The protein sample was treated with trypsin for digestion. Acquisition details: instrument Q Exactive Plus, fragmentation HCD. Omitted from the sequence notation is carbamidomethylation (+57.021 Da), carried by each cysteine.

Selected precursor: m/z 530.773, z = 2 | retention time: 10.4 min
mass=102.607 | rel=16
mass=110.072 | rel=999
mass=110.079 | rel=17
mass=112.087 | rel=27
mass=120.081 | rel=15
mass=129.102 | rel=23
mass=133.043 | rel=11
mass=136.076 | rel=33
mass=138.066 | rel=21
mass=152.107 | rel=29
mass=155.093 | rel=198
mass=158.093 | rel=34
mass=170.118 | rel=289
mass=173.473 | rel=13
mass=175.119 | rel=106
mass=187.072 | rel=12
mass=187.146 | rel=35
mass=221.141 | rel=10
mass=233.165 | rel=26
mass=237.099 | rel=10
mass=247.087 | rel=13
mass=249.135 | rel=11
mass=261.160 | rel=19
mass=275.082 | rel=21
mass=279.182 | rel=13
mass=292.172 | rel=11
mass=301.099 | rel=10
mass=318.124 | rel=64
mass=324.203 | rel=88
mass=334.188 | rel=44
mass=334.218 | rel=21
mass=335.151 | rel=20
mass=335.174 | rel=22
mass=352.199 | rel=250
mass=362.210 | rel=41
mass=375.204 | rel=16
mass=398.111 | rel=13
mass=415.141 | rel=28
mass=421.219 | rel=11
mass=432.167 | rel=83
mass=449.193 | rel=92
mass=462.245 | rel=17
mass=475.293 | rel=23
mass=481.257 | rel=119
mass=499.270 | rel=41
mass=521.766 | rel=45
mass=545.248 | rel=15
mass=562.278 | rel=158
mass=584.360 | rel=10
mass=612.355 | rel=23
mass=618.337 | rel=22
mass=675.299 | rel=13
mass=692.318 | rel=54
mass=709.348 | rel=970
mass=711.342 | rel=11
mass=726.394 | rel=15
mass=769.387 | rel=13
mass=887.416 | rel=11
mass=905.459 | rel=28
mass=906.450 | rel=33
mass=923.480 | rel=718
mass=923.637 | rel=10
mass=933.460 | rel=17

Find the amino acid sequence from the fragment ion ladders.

Precursor m/z = 530.773, charge = 2+, neutral mass = 1059.531 Da.

The y ladder begins at 19.018 (water plus a proton) and is read from the C-terminus:
y1 175.119: +156.101 = R
y2 335.151: +160.032 = C(+57.02)
y3 449.193: +114.042 = N
y4 562.278: +113.085 = L/I
y5 709.348: +147.070 = F
y(n) 923.480: +214.132 = perhaps L/I + T (order unknown)
Last y ion to MH+: 137.06 = H

The b ladder begins at 1.007 (a proton) and is read from the N-terminus:
b(n) 352.199: +351.192 = an unresolved gap
b(n) 499.270: +147.071 = F
b(n) 612.355: +113.085 = L/I
b(n) 726.394: +114.039 = N
Gap from the last b ion to MH+ - H2O: 316.13 = perhaps C(+57.02) + R (order unknown)

From these steps alone: H[214.132]FLNCR. Each L may be isoleucine.

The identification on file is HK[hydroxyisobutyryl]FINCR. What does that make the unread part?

K[hydroxyisobutyryl] accounts for the 214.132 gap (calc. 214.132).
Whole peptide: calculated 1059.528 Da, measured 1059.531.

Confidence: strong
Ion assignments: {"110.072": "Imm-H", "709.348": "y5+", "923.480": "y6+", "352.199": "b2+", "562.278": "y4+", "481.257": "b3-H2O+", "175.119": "y1+", "449.193": "y3+", "324.203": "a2+", "432.167": "y3-NH3+", "318.124": "y2-NH3+", "692.318": "y5-NH3+", "521.766": "p-H2O++", "334.188": "b2-H2O+", "499.270": "b3+", "362.210": "int(K[hydroxyisobutyryl]F)", "158.093": "y1-NH3+", "906.450": "y6-NH3+", "112.087": "Imm-R-NH3", "233.165": "int(FI-CO)", "475.293": "int(K[hydroxyisobutyryl]FI)", "612.355": "b4+", "335.174": "b2-NH3+", "275.082": "int(NC)", "335.151": "y2+", "261.160": "int(FI)", "462.245": "y6++", "375.204": "int(FIN)", "120.081": "Imm-F", "545.248": "y4-NH3+", "726.394": "b5+", "247.087": "int(NC-CO)", "133.043": "Imm-C(cam)", "584.360": "a4+"}